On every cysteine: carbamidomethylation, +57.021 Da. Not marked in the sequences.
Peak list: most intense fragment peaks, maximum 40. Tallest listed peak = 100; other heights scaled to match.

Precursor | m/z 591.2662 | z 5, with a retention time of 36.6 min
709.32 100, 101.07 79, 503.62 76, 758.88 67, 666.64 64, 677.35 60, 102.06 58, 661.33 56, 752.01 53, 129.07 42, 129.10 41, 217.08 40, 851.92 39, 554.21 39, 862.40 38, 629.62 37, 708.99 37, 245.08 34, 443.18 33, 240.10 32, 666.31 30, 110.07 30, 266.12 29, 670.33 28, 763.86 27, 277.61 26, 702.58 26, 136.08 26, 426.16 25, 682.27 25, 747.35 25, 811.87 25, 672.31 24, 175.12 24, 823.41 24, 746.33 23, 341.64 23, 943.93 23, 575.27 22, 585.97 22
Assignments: Imm-Q at 101.07, Imm-E at 102.06, Imm-H at 110.07, Imm-Y at 136.08, y1 at 175.12, y3-NH3^2 at 217.08, b2 at 266.12, b4^2 at 277.61, b5^2 at 341.64, b3 at 426.16, b4 at 554.21, y14^3 at 575.27, y15^3 at 629.62, y10^2 at 661.33, b16^3 at 672.31, b5 at 682.27, y12^2 at 747.35, y13^2 at 811.87, y14^2 at 862.40, y15^2 at 943.93
What it could be:
  HQCQQQQQYTEGDKRVCLQSCDR (prob. 0.99)
Modified residues: only the fixed ones | Molecular formula: C116H186N42O43S3 | Calculated monoisotopic mass: 2951.2821 Da | Precursor error: +4.2 ppm | Intensity explained: 44% | Precursor neutral mass: 2951.295 Da | Residues whose order the peaks leave open: H1-Q2, G12-D13, K14-V16, C17-D22

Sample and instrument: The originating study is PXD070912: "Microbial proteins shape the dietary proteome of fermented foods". Experimental condition: material: tempeh; extract: SDS lysate, S-Trap tryptic peptides. The protease here was trypsin. Mass spectrometer Orbitrap Exploris 480, fragmentation HCD.